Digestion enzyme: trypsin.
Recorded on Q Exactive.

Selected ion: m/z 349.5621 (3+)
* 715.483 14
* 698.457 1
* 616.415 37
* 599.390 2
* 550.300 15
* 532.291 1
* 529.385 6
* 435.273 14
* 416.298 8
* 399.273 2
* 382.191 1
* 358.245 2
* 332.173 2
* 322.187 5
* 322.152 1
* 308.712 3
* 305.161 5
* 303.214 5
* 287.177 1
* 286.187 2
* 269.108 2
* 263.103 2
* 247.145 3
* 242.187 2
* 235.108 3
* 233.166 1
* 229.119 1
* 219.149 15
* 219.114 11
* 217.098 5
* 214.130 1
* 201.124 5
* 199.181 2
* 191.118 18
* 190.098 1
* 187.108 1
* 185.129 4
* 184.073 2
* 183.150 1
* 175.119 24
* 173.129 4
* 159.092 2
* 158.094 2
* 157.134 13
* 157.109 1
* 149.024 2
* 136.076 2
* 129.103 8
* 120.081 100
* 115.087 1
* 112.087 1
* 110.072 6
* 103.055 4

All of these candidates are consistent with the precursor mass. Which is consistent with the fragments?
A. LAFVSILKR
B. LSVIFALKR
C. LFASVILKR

Option: A; peptide: LAFVSILKR. Matched b and y ions per candidate: 9 for A, 4 for B and 6 for C.

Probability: 99%
Peak annotations:
| m/z | ion |
|---|---|
| 112.087 | R-NH3 immonium |
| 120.081 | F immonium |
| 157.109 | y1-H2O |
| 157.134 | a2 |
| 158.094 | y1-NH3 |
| 173.129 | SI-CO internal |
| 175.119 | y1 |
| 185.129 | b2 |
| 187.108 | VS internal |
| 191.118 | AF-CO internal |
| 201.124 | SI internal |
| 219.114 | AF internal |
| 219.149 | FV-CO internal |
| 242.187 | LK internal |
| 247.145 | FV internal |
| 286.187 | y2-NH3 |
| 303.214 | y2 |
| 308.712 | y5++ |
| 358.245 | y6++ |
| 399.273 | y3-NH3 |
| 416.298 | y3 |
| 529.385 | y4 |
| 599.390 | y5-NH3 |
| 616.415 | y5 |
| 698.457 | y6-NH3 |
| 715.483 | y6 |